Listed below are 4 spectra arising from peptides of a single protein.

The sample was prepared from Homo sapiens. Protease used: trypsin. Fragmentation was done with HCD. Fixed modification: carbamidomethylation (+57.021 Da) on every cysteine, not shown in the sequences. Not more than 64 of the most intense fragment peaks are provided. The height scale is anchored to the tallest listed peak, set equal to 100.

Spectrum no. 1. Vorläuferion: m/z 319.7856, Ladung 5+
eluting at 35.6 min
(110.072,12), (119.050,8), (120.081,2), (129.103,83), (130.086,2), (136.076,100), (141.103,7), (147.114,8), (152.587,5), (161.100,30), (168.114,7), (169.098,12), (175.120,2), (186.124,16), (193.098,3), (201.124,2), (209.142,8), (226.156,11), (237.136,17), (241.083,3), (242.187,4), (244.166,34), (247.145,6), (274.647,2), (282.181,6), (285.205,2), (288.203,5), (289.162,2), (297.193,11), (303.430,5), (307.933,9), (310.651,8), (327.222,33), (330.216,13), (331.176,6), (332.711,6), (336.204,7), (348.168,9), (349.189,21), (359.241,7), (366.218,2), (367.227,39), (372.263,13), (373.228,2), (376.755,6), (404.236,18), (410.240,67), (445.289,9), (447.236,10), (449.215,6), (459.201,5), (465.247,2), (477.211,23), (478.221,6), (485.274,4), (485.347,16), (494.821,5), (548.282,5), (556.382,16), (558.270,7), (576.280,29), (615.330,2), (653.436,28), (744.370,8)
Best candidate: KGYEEVHVPALKPK
Estimated probability: 99%
Alternative assignments: -
Interpreted peaks:
mz,ion
110.072,imm H
129.103,y1-H2O
130.086,y1-NH3
136.076,imm Y
147.114,y1
168.114,b2-H2O
169.098,b2-NH3
186.124,b2
209.142,int VH-CO
226.156,y2-H2O
237.136,int VH
242.187,int LK
244.166,y2
282.181,int PAL
297.193,y8+++
327.222,y6++
330.216,y9+++
331.176,b3-H2O
336.204,int VHV
349.189,b3
372.263,y3
373.228,y10+++
376.755,y7++
445.289,y8++
465.247,int EVHV
485.347,y4
494.821,y9++
556.382,y5
653.436,y6

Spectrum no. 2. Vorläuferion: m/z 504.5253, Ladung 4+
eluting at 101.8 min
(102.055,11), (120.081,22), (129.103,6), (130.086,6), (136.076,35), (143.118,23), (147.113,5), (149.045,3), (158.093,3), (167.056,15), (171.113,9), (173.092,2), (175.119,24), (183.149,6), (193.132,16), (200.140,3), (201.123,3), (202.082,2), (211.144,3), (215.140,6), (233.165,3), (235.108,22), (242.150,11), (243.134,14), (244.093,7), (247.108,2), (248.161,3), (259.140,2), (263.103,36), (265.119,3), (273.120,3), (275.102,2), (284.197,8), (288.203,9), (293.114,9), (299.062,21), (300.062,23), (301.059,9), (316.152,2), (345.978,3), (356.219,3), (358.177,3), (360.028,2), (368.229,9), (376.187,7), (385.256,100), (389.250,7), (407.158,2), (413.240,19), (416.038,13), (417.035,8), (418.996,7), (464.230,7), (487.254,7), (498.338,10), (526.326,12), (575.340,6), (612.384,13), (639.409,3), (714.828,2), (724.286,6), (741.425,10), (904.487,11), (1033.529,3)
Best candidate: GLIEIISNAAEYENIPIR
Estimated probability: 99%
Alternative assignments: -
Interpreted peaks:
mz,ion
102.055,imm E
136.076,imm Y
143.118,a2
158.093,y1-NH3
171.113,b2
175.119,y1
183.149,int IP-CO
193.132,y3++
201.123,int IS
202.082,int SN
211.144,int IP
215.140,int IE-CO
243.134,int IE
244.093,int EN
265.119,int EY-CO
273.120,int SNA
275.102,int EY-H2O
284.197,b3
288.203,y2
293.114,int EY
356.219,int LIE
368.229,y3-NH3
385.256,y3
407.158,int YEN
413.240,b4
498.338,y4
526.326,b5
612.384,y5
639.409,b6
741.425,y6
904.487,y7
1033.529,y8

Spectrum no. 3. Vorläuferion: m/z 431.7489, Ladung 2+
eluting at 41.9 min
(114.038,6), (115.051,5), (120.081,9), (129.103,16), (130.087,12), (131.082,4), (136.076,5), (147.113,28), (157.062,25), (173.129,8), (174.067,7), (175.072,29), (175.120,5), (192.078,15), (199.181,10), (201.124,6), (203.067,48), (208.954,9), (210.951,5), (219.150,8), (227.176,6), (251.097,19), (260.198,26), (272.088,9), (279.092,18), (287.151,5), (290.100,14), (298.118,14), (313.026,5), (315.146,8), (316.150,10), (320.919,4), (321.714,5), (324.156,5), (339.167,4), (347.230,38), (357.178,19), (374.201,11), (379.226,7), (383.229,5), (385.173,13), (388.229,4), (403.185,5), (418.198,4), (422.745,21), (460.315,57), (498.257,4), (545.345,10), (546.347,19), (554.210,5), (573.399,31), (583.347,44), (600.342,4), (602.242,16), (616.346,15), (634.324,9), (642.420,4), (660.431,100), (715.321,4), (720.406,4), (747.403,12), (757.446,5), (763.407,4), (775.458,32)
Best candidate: SN(deam)SLISIK
Estimated probability: 99%
Alternative assignments: -
Interpreted peaks:
mz,ion
129.103,y1-H2O
130.087,y1-NH3
147.113,y1
173.129,int SL-CO
175.072,a2
199.181,int LI-CO
201.124,int SL
203.067,b2
227.176,int LI
260.198,y2
272.088,b3-H2O
290.100,b3
316.150,int N(deam)SL
321.714,y6-H2O++
347.230,y3
379.226,y7-H2O++
385.173,b4-H2O
388.229,y7++
403.185,b4
422.745,p-H2O++
460.315,y4
498.257,b5-H2O
573.399,y5
642.420,y6-H2O
660.431,y6
757.446,y7-H2O
775.458,y7

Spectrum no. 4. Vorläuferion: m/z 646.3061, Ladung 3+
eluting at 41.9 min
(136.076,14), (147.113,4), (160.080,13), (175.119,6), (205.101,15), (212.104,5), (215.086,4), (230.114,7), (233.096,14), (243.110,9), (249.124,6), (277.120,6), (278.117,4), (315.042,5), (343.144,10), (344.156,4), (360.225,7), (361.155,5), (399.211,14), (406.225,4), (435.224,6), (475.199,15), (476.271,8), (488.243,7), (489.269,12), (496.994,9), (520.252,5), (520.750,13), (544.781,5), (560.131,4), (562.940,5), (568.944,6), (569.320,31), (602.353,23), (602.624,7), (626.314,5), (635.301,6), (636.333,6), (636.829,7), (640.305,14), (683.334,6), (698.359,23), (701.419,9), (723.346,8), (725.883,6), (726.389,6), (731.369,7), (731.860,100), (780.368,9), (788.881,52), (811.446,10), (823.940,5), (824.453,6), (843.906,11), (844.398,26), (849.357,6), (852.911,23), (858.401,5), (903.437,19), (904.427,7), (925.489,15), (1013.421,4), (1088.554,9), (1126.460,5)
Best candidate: MTQNPNYYNLQ(deam)GISHR
Estimated probability: 99%
Alternative assignments: -
Interpreted peaks:
mz,ion
136.076,imm Y
175.119,y1
205.101,a2
212.104,int NP
215.086,b2-H2O
230.114,int TQ
233.096,b2
243.110,int QN
343.144,b3-H2O
344.156,int TQN
361.155,b3
399.211,y3
406.225,y7++
475.199,b4
544.781,y9++
568.944,y14+++
569.320,y5
602.624,y15+++
626.314,y10++
640.305,p-H2O+++
683.334,y11++
698.359,y6
723.346,y12-NH3++
731.860,y12++
780.368,y13-NH3++
788.881,y13++
811.446,y7
843.906,y14-H2O++
844.398,y14-NH3++
849.357,b7
852.911,y14++
903.437,y15++
925.489,y8
1088.554,y9
1126.460,b9

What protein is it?
U5 small nuclear ribonucleoprotein 200 kDa helicase (SNRNP200, O75643).